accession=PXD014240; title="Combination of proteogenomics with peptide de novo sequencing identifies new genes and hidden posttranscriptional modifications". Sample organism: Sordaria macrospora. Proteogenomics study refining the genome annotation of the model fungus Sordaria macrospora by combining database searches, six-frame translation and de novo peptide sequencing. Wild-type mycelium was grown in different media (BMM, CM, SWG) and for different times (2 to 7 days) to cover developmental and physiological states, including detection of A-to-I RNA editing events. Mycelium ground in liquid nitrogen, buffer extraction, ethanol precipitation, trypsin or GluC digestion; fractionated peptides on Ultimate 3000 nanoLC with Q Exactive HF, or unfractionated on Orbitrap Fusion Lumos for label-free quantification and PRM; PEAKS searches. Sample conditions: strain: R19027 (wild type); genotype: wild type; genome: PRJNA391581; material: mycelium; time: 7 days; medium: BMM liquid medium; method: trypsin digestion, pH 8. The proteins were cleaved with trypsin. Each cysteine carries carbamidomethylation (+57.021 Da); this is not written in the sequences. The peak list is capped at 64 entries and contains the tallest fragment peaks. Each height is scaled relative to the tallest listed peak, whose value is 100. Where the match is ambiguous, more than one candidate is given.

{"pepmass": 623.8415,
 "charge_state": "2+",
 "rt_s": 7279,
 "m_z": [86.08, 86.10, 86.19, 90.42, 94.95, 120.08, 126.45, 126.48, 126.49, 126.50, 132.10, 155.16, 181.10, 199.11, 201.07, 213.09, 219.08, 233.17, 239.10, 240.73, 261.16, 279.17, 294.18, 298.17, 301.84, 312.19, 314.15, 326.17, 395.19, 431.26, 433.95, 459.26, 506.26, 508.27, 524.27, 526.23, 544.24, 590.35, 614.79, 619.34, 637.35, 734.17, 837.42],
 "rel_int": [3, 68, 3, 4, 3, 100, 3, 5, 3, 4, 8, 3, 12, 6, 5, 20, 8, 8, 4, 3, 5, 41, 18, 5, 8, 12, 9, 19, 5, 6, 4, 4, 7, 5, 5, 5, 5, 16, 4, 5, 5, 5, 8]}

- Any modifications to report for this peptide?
  Modifications to report: none.

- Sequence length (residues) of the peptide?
  Residue count: 11.

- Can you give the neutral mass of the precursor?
  1245.668 Da. Working: subtract the proton mass 1.00728 from the m/z, then multiply by 2.

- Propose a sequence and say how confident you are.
  MSIPDIPTLFL - confident, 99%

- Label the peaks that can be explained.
  120.08,imm F
86.10,imm L/I
279.17,y2+
213.09,PD internal
326.17,IPD internal
294.18,IPT-H2O internal
590.35,y5+
312.19,IPT internal
181.10,PT-H2O internal
314.15,b3-H2O+
132.10,y1+
837.42,b8-H2O+
219.08,b2+
199.11,PT internal
637.35,PDIPTL internal
298.17,SIP internal
544.24,b5+
261.16,y2-H2O+
201.07,b2-H2O+
526.23,b5-H2O+
459.26,PTLF internal